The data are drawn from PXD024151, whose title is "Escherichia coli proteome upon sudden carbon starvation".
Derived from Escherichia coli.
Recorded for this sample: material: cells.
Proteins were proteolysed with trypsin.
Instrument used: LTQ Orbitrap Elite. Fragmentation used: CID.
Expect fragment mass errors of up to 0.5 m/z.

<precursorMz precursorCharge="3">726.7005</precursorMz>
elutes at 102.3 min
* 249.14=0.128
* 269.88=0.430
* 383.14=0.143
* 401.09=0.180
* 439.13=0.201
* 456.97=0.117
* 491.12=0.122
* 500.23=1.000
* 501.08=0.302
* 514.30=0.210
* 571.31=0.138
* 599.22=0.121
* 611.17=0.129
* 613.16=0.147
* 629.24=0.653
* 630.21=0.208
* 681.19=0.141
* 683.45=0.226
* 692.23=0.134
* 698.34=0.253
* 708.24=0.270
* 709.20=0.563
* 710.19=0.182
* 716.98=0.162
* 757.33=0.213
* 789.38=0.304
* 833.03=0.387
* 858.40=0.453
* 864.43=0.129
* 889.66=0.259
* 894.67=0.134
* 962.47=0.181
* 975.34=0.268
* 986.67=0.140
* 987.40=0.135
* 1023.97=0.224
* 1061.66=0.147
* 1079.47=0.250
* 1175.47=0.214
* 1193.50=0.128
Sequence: MPGDLSEYSVIQTKEPLDR
Conf.: 99%
PTMs: none; Formula: C94H152N24O33S; Monoisotopic mass: 2177.0674 Da; Precursor error: +5.6 ppm; Share of listed intensity explained: 55%; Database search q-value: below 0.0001; Protein's organism: Escherichia coli; Observed mass: 2177.080 Da; Stretches of unproven order: G3-D4, E7-S9, I11-Q12, P16-R19
Peak labels:
- b4-H2O, 383.14
- b4, 401.09
- b9 2+, 491.12
- y4, 500.23
- y4 M+1, 501.08
- b5, 514.30
- y5-H2O, 611.17
- y5, 629.24
- y5 M+1, 630.21
- y6, 757.33
- y13 2+, 789.38
- y14 2+, 833.03
- y7, 858.40
- y15 2+, 889.66
- y17 2+, 975.34
- y18 2+, 1023.97
- b10, 1079.47